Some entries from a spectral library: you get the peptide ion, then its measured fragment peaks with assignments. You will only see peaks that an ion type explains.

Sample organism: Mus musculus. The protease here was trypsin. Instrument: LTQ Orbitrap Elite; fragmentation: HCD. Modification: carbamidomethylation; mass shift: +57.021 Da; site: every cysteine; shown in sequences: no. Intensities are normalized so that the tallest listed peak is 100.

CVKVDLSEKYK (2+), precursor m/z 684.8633
129.10 <100%>(y1-18) 232.11 <88%>(a2) 1109.61 <26%>(y9) 882.45 <26%>(y7) 310.18 <26%>(y2) 981.52 <21%>(y8)
147.11 <20%>(y1) 260.11 <20%>(b2) 676.35 <15%>(precursor-17^2+) 487.27 <15%>(b4) 767.43 <13%>(y6) 130.09 <11%>(y1-17)
136.08 <11%>(Y immonium) 654.35 <11%>(y5) 438.27 <10%>(y3) 555.32 <9%>(y9^2+) 133.04 <8%>(a1) 388.20 <8%>(b3)
931.45 <8%>(b8) 675.85 <7%>(precursor-18^2+) 228.17 <6%>(int(VK)) 802.41 <6%>(b7) 602.30 <6%>(b5) 420.26 <5%>(y3-18)
Reliability: 99%

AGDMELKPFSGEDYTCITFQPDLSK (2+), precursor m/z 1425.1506
559.31 <100%>(y5) 617.26 <43%>(b6) 504.18 <40%>(b5) 129.10 <23%>(y1-18) 935.48 <21%>(y8) 670.35 <21%>(y6-17)
347.23 <20%>(y3) 244.09 <13%>(b3) 745.35 <12%>(b7) 261.09 <12%>(int(ME)) 1117.53 <12%>(y19^2+ 13C) 589.27 <12%>(a6)
486.16 <11%>(b5-18) 242.19 <11%>(int(LK)) 687.37 <11%>(y6) 834.43 <10%>(y7) 413.20 <8%>(int(PDLS)) 213.09 <8%>(int(PD))
234.14 <8%>(y2) 374.17 <8%>(int(MEL)) 1208.61 <7%>(y10) 669.36 <7%>(y6-18) 375.13 <6%>(b4) 599.25 <6%>(b6-18)
1117.03 <6%>(y19^2+) 326.17 <6%>(int(PDL)) 147.11 <4%>(y1)
Reliability: 99%

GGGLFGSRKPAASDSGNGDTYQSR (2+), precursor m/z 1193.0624
1184.55 <100%>(precursor-17^2+) 654.32 <61%>(y5) 1084.46 <61%>(y10) 1301.66 <49%>(b14) 1184.06 <41%>(precursor-18^2+) 1731.80 <24%>(b19)
1525.65 <15%>(y15) 860.47 <12%>(b9) 732.38 <11%>(b8) 175.12 <11%>(y1) 1653.75 <7%>(y16) 257.16 <3%>(a4)
843.45 <3%>(b9-17) 553.27 <3%>(y4) 1284.64 <3%>(b14-17) 1067.44 <3%>(y10-17) 1357.56 <3%>(y13) 285.15 <3%>(b4)
373.18 <3%>(y3-17) 751.34 <3%>(y6-18) 1286.53 <3%>(y12) 1199.50 <3%>(y11) 997.43 <2%>(y9) 1714.79 <2%>(b19-17)
826.37 <2%>(y7) 262.15 <2%>(y2) 977.45 <2%>(y19^2+) 1028.56 <2%>(b11) 752.33 <2%>(y6-17) 404.23 <2%>(a5)
1136.03 <2%>(y22^2+) 432.22 <2%>(b5) 1099.60 <2%>(b12) 1062.50 <2%>(b22^2+) 715.35 <2%>(b8-17) 637.30 <2%>(y5-17)
Reliability: 99%

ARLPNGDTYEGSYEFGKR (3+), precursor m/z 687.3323
136.08 <100%>(Y immonium) 943.47 <84%>(y8) 724.38 <54%>(b7) 825.42 <53%>(b8) 1072.51 <40%>(y9) 636.35 <34%>(y5)
507.31 <34%>(y4) 175.12 <33%>(y1) 799.41 <27%>(y6) 988.49 <25%>(b9) 807.41 <21%>(b8-18) 886.44 <20%>(y7)
472.24 <14%>(y8^2+) 1054.50 <14%>(y9-18) 960.49 <13%>(a9) 781.40 <12%>(y6-18) 413.21 <12%>(b8^2+) 360.24 <12%>(y3)
1235.56 <11%>(y10) 265.12 <11%>(int(TY)) 341.23 <10%>(b3) 552.33 <10%>(b5) 120.08 <9%>(F immonium) 1117.54 <9%>(b10)
228.15 <9%>(b2) 293.11 <8%>(int(YE)) 1243.57 <8%>(b12-18) 536.76 <8%>(y9^2+) 797.43 <8%>(a8) 490.28 <7%>(y4-17)
925.46 <7%>(y8-18) 404.70 <7%>(b8-17^2+) 527.75 <7%>(y9-18^2+) 609.35 <6%>(b6) 926.44 <6%>(y8-17) 463.23 <6%>(y8-18^2+)
1174.56 <6%>(b11) 362.69 <6%>(b7^2+) 1261.59 <6%>(b12) 400.21 <6%>(y6^2+) 211.12 <6%>(b2-17)
Reliability: 99%

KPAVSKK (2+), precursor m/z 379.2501
629.40 <100%>(y6) 129.10 <54%>(y1-18) 370.74 <35%>(precursor-17^2+) 315.20 <33%>(y6^2+) 147.11 <21%>(y1) 611.39 <19%>(b6)
532.35 <18%>(y5) 483.29 <18%>(b5) 370.25 <15%>(precursor-18^2+) 362.24 <13%>(y3) 268.17 <11%>(int(PAV)) 216.13 <11%>(int(SK))
130.09 <11%>(y1-17) 169.10 <9%>(int(PA)) 355.20 <8%>(int(PAVS)) 461.31 <7%>(y4) 306.20 <7%>(b6^2+) 396.26 <5%>(b4)
226.16 <5%>(b2) 594.36 <5%>(b6-17) 275.21 <4%>(y2) 279.18 <3%>(b3-18) 593.38 <3%>(b6-18) 297.19 <3%>(b3)
141.10 <2%>(int(PA-28)) 209.13 <2%>(b2-17) 465.28 <2%>(b5-18) 514.34 <2%>(y5-18) 344.23 <2%>(y3-18) 257.20 <2%>(y2-18)
208.14 <2%>(b2-18) 386.24 <2%>(int(AVSK)) 280.17 <1%>(b3-17) 443.30 <1%>(y4-18) 171.11 <1%>(int(AV)) 198.12 <1%>(int(SK-18))
368.27 <1%>(a4) 143.12 <1%>(int(AV-28))
Reliability: 99%